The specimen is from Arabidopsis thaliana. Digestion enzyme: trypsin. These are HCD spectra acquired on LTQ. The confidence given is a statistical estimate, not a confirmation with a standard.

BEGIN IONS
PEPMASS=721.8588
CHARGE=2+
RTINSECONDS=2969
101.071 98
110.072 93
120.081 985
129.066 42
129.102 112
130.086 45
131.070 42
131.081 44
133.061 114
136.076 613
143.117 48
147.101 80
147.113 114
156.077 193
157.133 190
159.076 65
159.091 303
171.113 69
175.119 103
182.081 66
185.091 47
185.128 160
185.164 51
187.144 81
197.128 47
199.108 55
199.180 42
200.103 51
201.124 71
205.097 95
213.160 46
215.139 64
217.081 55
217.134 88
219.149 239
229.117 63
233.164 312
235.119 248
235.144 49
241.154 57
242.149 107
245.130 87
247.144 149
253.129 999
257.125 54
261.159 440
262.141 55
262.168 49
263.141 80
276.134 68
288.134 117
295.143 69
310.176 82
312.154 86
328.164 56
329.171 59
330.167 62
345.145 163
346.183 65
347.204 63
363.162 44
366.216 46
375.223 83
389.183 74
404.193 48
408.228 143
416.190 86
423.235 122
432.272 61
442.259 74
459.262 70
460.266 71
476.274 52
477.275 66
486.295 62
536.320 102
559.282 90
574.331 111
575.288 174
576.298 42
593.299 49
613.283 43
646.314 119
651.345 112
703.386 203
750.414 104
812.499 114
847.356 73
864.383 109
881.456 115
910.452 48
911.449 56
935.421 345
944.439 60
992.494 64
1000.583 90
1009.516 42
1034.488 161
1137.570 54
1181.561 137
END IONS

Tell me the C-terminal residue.
Histidine, i.e. H.

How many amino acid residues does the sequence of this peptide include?
It contains 14 residues.

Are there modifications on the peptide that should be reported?
No, there is none to report.

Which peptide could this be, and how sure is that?
GTFGAQMVDLGLPH (prob. 99%)

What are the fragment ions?
101.07 = imm. Q; 110.07 = imm. H; 120.08 = imm. F; 131.08 = a2; 156.08 = y1; 159.08 = b2; 235.12 = y2-H2O; 253.13 = y2; 257.13 = internal GAQ; 276.13 = internal FGA; 288.13 = b3-H2O; 363.16 = b4; 366.22 = y3; 404.19 = internal FGAQ; 416.19 = b5-H2O; 423.24 = y4; 536.32 = y5; 651.35 = y6; 750.41 = y7; 881.46 = y8; 992.49 = y9-NH3; 1009.52 = y9; 1137.57 = y11

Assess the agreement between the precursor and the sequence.
The theoretical value, m/z 721.8585, yields a relative error of +0.5 ppm.